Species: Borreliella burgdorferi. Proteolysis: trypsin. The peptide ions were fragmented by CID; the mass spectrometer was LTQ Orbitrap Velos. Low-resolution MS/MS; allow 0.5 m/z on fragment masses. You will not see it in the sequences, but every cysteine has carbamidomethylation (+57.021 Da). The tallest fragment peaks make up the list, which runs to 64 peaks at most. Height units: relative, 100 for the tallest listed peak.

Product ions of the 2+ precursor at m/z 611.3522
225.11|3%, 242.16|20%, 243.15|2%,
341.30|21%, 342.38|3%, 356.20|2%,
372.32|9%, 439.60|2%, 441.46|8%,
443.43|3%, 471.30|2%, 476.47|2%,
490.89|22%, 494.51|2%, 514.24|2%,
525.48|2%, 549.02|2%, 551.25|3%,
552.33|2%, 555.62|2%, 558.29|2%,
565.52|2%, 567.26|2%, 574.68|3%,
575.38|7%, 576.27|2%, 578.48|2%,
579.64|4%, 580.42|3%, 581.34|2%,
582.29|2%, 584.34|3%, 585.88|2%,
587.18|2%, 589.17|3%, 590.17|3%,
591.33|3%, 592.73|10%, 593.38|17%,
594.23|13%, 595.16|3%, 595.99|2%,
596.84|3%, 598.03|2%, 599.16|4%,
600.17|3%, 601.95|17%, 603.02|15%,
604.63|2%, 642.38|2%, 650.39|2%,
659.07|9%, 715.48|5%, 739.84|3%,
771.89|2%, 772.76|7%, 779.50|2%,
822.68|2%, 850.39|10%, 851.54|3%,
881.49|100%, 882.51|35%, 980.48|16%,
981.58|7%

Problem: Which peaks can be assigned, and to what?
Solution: 372.32 y(4), 443.43 y(5) +A, 881.49 y(10), 441.46 y(10)^2, 980.48 y(11) +V, 490.89 y(11)^2, 242.16 b(2) +LQ, 341.30 b(3) +V, 850.39 b(9), 225.11 b(2)-NH3, 851.54 b(9) M+1, 882.51 y(10) M+1, 981.58 y(11) M+1

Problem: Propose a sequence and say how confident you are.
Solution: LQVPAAQAAPGAK (near certain)